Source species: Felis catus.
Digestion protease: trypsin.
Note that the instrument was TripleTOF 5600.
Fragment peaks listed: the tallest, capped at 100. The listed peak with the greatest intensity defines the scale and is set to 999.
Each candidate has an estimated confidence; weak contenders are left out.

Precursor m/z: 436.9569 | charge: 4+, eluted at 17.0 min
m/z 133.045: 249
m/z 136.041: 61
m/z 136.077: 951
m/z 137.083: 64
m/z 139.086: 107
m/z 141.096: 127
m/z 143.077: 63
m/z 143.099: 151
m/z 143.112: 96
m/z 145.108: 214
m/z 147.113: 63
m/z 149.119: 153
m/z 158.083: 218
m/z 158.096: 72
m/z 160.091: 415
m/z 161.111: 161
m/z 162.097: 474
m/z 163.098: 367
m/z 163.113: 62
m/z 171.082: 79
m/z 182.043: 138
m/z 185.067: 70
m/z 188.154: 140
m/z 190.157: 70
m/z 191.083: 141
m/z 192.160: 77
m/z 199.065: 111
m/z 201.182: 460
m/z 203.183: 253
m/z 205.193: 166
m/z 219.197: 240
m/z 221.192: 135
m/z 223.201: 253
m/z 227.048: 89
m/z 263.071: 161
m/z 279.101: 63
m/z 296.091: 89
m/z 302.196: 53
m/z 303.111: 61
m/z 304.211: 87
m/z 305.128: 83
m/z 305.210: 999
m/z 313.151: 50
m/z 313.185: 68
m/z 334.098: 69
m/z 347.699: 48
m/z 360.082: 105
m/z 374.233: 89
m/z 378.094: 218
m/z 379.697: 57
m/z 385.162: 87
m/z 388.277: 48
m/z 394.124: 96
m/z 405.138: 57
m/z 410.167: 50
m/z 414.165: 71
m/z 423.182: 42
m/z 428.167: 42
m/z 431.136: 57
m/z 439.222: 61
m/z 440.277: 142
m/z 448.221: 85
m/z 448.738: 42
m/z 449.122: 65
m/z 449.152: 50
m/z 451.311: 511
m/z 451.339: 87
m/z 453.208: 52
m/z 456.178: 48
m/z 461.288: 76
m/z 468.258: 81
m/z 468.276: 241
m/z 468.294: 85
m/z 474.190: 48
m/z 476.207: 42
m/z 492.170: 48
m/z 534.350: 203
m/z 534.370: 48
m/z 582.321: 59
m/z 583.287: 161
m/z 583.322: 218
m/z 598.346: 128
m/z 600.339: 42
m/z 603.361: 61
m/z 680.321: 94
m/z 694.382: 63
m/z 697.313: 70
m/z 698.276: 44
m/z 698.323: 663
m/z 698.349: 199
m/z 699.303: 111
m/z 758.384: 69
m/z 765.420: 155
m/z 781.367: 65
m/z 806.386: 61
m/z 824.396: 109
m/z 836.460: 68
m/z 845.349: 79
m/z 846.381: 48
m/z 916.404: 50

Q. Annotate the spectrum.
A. 451.31 y1, 598.35 y2, 758.38 y3, 379.70 y3++, 468.28 b1, 698.32 b3, 845.35 b4, 916.40 b5, 534.35 y2-CH4SO, 694.38 y3-CH4SO, 765.42 y4-CH4SO, 836.46 y5-CH4SO, 680.32 b3-H2O, 781.37 b4-CH4SO, 440.28 a1, 303.11 int AAC(+57.02), 378.09 int DDM(+15.99), 136.08 imm. Y, 305.21 tag ion

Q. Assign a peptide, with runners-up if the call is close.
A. (+304.21)-YDDM(+15.99)AAC(+57.02)M(+15.99)K(+304.21) (prob. 0.99)

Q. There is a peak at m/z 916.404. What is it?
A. The signal at m/z 916.404 is annotated b5: the first 5 residues (YDDMA), charge 1+.

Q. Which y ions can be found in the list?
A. y1, y2 and y3.

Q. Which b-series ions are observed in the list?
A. b1, b3, b4 and b5.